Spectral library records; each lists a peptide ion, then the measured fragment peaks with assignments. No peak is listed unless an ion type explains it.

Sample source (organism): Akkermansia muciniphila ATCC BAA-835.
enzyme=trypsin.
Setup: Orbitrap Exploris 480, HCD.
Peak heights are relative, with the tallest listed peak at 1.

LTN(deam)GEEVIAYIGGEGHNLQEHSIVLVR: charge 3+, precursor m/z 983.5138
> [110.071 0.12] Imm-H
> [136.076 0.08] Imm-Y
> [175.119 0.18] y1
> [187.144 0.16] a2
> [215.139 0.17] b2
> [431.141 0.11] int(N(deam)GEE)
> [686.458 0.07] y6
> [726.327 0.11] b7-18
> [744.341 0.13] b7
> [751.420 0.13] y13^2+
> [823.528 0.10] y7
> [835.454 0.18] y15-18^2+
> [844.446 0.10] y15^2+
> [857.438 0.12] b8
> [872.960 0.57] y16^2+
> [929.502 0.45] y17^2+
> [952.552 0.09] y8
> [977.504 0.12] p-18^3+
> [1011.034 0.53] y18^2+
> [1046.554 1.00] y19^2+
> [1080.617 0.10] y9
> [1103.098 0.86] y20^2+
> [1152.631 0.28] y21^2+
> [1193.687 0.07] y10
> [1217.159 0.23] y22^2+
> [1281.671 0.09] y23^2+
> [1307.733 0.08] y11
> [1310.178 0.09] y24^2+
> [1367.700 0.33] y25^2+
Posterior probability: 98%